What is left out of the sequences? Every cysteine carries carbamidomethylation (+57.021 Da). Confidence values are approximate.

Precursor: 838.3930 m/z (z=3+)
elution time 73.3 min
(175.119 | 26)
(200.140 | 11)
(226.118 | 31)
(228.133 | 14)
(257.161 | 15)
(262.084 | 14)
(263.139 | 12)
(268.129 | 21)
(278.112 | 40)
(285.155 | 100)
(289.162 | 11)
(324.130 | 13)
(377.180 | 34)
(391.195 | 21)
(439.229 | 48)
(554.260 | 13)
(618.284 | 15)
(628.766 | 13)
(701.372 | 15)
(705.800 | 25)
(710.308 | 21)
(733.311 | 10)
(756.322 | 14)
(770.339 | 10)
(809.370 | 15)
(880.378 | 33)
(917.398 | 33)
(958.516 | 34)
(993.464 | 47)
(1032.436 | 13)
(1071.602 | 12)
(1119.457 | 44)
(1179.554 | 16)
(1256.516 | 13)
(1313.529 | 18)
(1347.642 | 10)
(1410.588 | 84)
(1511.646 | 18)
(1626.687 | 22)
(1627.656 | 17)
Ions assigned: y1 = 175.119, y3 = 439.229, y4 = 554.260, y7 = 917.398, y8 = 1032.436, y9 = 1119.457, y10 = 1256.516, y10++ = 628.766, y11 = 1313.529, y12 = 1410.588, y12++ = 705.800, y13 = 1511.646, y13++ = 756.322, b3 = 285.155, b3-NH3 = 268.129, a3 = 257.161, int. NL-CO = 200.140, int. NL = 228.133, int. VY = 263.139, int. YN = 278.112, int. VYN = 377.180, int. YNL = 391.195
Likeliest peptide: NGIVYNLLDTPGHSDFSEDTYR (99%)
Error: +2.6 ppm | Share of listed intensity explained: 65% | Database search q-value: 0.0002 | Protein match: Peptide chain release factor 3 (prfC, N0B9J5) | Residues the ladder does not order: N1-I3, V4-D9, F16-E18, T20-Y21

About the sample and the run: Sample: Hyphomicrobium sp. MC8b. Sample details: strain: MC8b; material: cells; medium: mineral minimal medium; time: exponential phase; genome: PRJEB40967. The digesting enzyme was trypsin. Instrument of acquisition: Q Exactive HF.